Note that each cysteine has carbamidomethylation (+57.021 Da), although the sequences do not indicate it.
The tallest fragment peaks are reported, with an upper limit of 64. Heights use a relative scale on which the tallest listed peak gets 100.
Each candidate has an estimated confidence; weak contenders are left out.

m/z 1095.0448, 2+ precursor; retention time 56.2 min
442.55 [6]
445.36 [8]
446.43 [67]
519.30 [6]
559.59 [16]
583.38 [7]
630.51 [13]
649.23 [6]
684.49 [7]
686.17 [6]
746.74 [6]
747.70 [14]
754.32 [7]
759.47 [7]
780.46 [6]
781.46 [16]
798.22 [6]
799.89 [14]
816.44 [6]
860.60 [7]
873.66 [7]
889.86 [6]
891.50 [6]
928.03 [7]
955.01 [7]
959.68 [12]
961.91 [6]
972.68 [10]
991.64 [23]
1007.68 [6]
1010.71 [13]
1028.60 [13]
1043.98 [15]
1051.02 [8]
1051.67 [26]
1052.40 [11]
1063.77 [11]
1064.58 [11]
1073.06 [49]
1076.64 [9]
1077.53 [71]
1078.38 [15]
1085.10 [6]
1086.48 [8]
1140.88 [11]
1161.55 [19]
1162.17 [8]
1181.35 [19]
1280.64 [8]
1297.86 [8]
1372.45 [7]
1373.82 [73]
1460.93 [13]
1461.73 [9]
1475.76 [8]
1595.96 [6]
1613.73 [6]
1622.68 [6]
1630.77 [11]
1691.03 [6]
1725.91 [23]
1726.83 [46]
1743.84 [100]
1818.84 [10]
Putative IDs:
1. QLQEETSPDGIMTEALPPAR[Label:13C(6)]	almost certain, 99%
Elemental formula: C86[13C]6H151N25O34S | Calculated mass: 2188.0777 Da | Precursor mass error: -1.2 ppm | Explained intensity: 51% | Backbone bonds with an ion: 11 of 19 | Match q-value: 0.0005 | Species: Mus musculus
Identified fragments: 1743.84 (b(16)) | 1373.82 (y(13)) | 446.43 (y(4)) | 1726.83 (b(16)-NH3) | 1725.91 (b(16)-H2O) | 991.64 (y(9)) | 1161.55 (y(11)) | 559.59 (y(5)) | 781.46 (y(15)++) | 1460.93 (y(14)) | 1028.60 (b(9)) | 630.51 (y(6)) | 1010.71 (b(9)-H2O) | 1630.77 (b(15)) | 1461.73 (y(14) isotope) | 1086.48 (precursor-H2O++) | 860.60 (y(8)) | 759.47 (y(7)) | 1613.73 (b(15)-NH3) | 1691.03 (y(16)) | 816.44 (b(7))

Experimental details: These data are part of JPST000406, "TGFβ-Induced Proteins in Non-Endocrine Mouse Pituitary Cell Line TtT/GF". organism=Mus musculus. The study asks which proteins are induced by TGFβ in the mouse pituitary cell line TtT/GF, which has folliculostellate and pericyte-like properties. SILAC was used: vehicle-treated cells in light medium were mixed with heavy-labelled cells treated with TGFβ or with the TGFβ receptor I inhibitor SB431542, in three experiments, with fractionated samples measured twice. The protease used was trypsin. Instrument of acquisition: LTQ Orbitrap. MS2 resolution: low (0.5 m/z tolerance).